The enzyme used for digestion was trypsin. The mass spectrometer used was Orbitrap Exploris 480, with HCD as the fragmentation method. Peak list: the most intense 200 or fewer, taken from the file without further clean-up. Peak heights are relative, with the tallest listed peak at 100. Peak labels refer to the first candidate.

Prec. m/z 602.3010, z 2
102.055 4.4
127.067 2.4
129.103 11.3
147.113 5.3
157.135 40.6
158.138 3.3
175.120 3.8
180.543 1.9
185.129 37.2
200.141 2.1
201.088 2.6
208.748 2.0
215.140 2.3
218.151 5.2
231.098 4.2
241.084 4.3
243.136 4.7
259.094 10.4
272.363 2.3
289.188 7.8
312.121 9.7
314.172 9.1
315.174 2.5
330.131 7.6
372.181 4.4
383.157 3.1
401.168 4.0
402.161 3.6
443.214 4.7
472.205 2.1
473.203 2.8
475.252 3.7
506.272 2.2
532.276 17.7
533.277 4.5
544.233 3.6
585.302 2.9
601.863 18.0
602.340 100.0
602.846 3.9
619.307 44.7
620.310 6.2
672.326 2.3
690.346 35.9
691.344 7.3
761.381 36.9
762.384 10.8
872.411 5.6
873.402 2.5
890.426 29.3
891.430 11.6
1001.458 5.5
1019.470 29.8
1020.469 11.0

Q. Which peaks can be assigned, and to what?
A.
102.055  imm E
129.103  y1-18
147.113  y1
157.135  a2
158.138  a2 M+1
185.129  b2
200.141  y2-18
201.088  internal EA
215.140  internal LE-28
218.151  y2
231.098  internal EE-28
241.084  internal EE-18
243.136  internal LE
259.094  internal EE
289.188  y3
312.121  internal EEA-18
314.172  b3
315.174  b3 M+1
330.131  internal EEA
372.181  internal LEE
401.168  internal EEAA
443.214  b4
475.252  y5
532.276  y6
533.277  y6 M+1
619.307  y7
620.310  y7 M+1
672.326  b7
690.346  y8
691.344  y8 M+1
761.381  y9
762.384  y9 M+1
872.411  y10-18
873.402  y10-17
890.426  y10
891.430  y10 M+1
1001.458  y11-18
1019.470  y11
1020.469  y11 M+1

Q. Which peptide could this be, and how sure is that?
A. {"ALEEAASGGEAAK": "99%"}

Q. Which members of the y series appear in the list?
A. y1, y2, y3, y5, y6, y7, y8, y9, y10 and y11.

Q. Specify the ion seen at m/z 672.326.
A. The signal at m/z 672.326 is annotated b7: the first 7 residues (ALEEAAS), charge 1+.

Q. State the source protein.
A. Peptide ABC transporter permease (C3Y92_09445, A0A4P6HJP4, Solidesulfovibrio carbinolicus), residues 374 to 386.

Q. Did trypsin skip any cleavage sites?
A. Zero missed sites.